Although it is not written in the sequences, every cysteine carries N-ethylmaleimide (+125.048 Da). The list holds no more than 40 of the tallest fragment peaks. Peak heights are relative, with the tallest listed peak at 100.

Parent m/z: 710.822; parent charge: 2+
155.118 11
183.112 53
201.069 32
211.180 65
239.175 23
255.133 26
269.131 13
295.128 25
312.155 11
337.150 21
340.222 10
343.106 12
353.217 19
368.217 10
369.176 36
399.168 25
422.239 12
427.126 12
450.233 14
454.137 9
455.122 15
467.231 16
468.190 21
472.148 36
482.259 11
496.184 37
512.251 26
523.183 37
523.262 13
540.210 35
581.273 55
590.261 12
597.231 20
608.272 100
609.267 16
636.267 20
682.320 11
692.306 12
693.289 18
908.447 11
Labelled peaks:
369.176: y6-NH3++
201.069: a1
523.262: y9++
908.447: y8
Potential peptides:
  CFHGPLMYEAK | 0.50
  other | 0.50

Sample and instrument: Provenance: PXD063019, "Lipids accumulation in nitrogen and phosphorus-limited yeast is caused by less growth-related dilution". Organisms in this study: Yarrowia lipolytica and Rhodotorula toruloides. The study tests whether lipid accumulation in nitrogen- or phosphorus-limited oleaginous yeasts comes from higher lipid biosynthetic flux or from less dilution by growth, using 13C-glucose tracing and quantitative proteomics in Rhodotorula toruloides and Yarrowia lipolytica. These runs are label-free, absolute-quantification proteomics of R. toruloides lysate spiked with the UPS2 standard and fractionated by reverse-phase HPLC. Sample details: strain: IFO0880; material: cells; method: label-free data-dependent acquisition, Orbitrap Fusion Lumos. The enzyme used for digestion was trypsin. The peptide ions were fragmented by HCD.